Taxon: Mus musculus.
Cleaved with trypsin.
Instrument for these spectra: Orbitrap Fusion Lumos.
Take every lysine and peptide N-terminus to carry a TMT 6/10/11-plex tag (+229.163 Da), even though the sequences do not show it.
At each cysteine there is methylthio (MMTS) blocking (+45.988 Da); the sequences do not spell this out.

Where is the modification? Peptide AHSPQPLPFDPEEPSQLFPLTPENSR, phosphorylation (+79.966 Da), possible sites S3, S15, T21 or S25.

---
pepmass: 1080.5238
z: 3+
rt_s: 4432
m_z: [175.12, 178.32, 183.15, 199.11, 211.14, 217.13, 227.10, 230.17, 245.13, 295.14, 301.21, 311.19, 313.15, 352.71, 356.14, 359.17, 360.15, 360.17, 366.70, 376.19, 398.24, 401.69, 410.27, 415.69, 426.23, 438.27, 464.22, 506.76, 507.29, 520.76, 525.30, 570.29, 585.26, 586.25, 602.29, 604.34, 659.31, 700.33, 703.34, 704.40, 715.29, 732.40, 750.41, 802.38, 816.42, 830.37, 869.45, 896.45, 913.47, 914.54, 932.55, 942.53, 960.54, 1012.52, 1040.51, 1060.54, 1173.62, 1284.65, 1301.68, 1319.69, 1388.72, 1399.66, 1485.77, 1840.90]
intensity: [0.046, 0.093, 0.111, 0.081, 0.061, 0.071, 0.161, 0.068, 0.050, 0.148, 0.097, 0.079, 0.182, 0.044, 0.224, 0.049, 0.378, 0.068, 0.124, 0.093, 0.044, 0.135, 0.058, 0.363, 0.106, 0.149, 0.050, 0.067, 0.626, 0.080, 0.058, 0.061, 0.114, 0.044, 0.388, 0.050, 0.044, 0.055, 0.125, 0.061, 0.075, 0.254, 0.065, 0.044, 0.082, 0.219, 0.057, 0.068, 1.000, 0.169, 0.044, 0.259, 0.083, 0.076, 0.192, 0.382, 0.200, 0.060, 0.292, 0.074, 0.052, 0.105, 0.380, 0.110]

Ion(s) b(5)^2 at 415.69, b(5) at 830.37 and y(13) at 1485.77: match for S3, no match for S15. Looking at y(8) at 913.47, y(9) at 1060.54 and y(13) at 1485.77, the match is with S3, not with T21. Supporting ion data: y(5) at 602.29, y(8) at 913.47 and y(9) at 1060.54. Fit: S3, not S25. The location is S3: AHS[Phospho]PQPLPFDPEEPSQLFPLTPENSR.

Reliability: very strong, 99%
Ion assignments:
913.47 → y(8)
507.29 → b(3)-H3PO4
602.29 → y(5)
1060.54 → y(9)
1485.77 → y(13)
360.15 → PFD internal
415.69 → b(5)^2
1301.68 → y(11)
942.53 → b(7)-H3PO4
732.40 → b(5)-H3PO4
356.14 → PEE internal
830.37 → b(5)
1173.62 → y(10)
1040.51 → b(7)
313.15 → PSQ internal
227.10 → PE internal
438.27 → b(2)
295.14 → PSQ-H2O internal
703.34 → y(6)
366.70 → b(5)-H3PO4^2
585.26 → y(5)-NH3
183.15 → PL-CO internal
1840.90 → y(16)
426.23 → PSQL internal
1399.66 → b(10)
301.21 → b(1)
376.19 → y(3)
816.42 → y(7)
199.11 → TP internal
520.76 → b(7)^2
1012.52 → a(7)
715.29 → PFDPEE internal
217.13 → PF-CO internal
230.17 → cleaved tag
896.45 → y(8)-NH3
570.29 → PLPFD internal
211.14 → PL internal
410.27 → a(2)
700.33 → b(10)^2
1388.72 → y(12)
245.13 → PF internal
604.34 → b(4)-H3PO4
464.22 → b(6)^2
359.17 → y(3)-NH3
175.12 → y(1)
802.38 → a(5)
586.25 → PFDPE internal